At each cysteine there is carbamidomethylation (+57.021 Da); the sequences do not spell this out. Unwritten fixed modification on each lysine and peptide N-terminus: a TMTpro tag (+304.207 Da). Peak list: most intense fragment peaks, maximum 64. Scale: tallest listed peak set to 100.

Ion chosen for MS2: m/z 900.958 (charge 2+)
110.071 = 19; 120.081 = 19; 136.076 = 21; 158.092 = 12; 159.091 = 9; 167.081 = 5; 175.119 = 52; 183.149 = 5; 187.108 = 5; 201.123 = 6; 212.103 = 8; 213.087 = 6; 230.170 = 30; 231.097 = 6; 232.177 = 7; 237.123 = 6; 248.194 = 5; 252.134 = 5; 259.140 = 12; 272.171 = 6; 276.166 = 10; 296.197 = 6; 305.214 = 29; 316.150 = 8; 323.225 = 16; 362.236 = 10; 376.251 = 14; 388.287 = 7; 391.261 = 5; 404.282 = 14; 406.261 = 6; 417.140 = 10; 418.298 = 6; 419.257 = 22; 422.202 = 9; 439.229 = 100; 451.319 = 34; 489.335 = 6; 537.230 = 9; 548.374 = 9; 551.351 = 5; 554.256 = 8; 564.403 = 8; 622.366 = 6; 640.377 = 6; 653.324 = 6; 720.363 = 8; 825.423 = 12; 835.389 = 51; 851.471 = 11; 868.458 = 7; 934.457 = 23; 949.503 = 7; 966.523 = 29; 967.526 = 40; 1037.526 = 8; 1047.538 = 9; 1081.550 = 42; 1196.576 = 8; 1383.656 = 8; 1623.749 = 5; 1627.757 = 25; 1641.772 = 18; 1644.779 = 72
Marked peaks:
175.119  y1
276.166  y2
439.229  y3
554.256  y4
653.324  y5
966.523  y8
1081.550  y9
1196.576  y10
419.257  b1
720.363  b3
835.389  b4
934.457  b5
1047.538  b6
158.092  y1-17
259.140  y2-17
422.202  y3-17
537.230  y4-17
949.503  y8-17
391.261  a1
201.123  internal TV
316.150  internal TVD
417.140  internal WDD
136.076  immonium Y
159.091  immonium W
305.214  cleaved tag
Candidates, best first:
- NWDDVLTVDYTR [0.99]
Monoisotopic mass: 1799.9015 Da
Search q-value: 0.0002
Protein's organism: Mus musculus
Measured neutral mass: 1799.901 Da

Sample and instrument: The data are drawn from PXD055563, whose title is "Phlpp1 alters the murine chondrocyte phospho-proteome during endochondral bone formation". The sample material stems from Mus musculus. Experimental condition: material: chondrocytes; extract: total protein (unenriched); fraction: 01. Digest: trypsin. Recorded on Orbitrap Fusion Lumos.